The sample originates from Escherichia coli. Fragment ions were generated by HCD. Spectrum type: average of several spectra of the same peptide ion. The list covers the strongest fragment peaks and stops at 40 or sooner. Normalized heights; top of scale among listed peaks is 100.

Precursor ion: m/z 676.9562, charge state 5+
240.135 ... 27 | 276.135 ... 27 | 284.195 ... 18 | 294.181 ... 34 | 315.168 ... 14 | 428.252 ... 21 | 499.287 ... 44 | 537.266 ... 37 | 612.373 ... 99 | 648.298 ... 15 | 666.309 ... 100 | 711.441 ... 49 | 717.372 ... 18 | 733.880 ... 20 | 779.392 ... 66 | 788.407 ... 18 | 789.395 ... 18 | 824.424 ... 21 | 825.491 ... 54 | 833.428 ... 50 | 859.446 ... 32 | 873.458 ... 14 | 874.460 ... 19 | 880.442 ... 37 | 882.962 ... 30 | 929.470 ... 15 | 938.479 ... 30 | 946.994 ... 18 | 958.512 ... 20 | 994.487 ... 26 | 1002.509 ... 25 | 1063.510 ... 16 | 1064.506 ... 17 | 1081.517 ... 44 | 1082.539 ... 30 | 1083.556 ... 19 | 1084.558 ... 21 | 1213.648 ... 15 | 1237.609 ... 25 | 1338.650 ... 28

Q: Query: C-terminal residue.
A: Lysine, symbol K.

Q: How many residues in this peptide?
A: 31 residues in total.

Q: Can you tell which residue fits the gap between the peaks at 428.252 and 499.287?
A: The residue mass of alanine (A) is 71.037, which matches the gap of 71.035.

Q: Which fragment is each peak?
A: 294.181 [y2+ +FK]; 537.266 [y4+ +NE]; 666.309 [y5+ +E]; 779.392 [y6+ +L]; 880.442 [y7+ +T]; 994.487 [y8+ +N]; 1081.517 [y9+ +S]; 1237.609 [y11+ +GV]; 1338.650 [y12+ +T]; 733.880 [y13++ +K]; 833.428 [y15++ +AQ]; 882.962 [y16++ +V]; 946.994 [y17++ +Q]; 1084.558 [y19++ +FQ]; 315.168 [b3+ +ADK]; 428.252 [b4+ +I]; 499.287 [b5+ +A]; 612.373 [b6+ +I]; 711.441 [b7+ +V]; 825.491 [b8+ +N]; 648.298 [y5-H2O+]; 1063.510 [y9-H2O+]; 789.395 [y14-NH3++]; 824.424 [y15-H2O++]; 1002.509 [y18-NH3++]; 1083.556 [b11-NH3+]; 276.135 [int. FQ]; 284.195 [int. AIV]; 1064.506 [y9-H2O+ 13C]

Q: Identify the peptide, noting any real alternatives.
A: ADKIAIVNMGSLFQQVAQKTGVSNTLENEFK [0.99]

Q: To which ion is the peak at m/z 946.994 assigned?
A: m/z 946.994, ion y17++, the last 17 residues (QVAQKTGVSNTLENEFK), charge 2+.

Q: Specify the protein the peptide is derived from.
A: Chaperone protein Skp (skp, P0AEU7), residues 21 to 51.

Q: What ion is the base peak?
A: That's y5+ at m/z 666.309, in other words the last 5 residues (ENEFK), charge 1+.

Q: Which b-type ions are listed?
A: b3, b4, b5, b6, b7 and b8.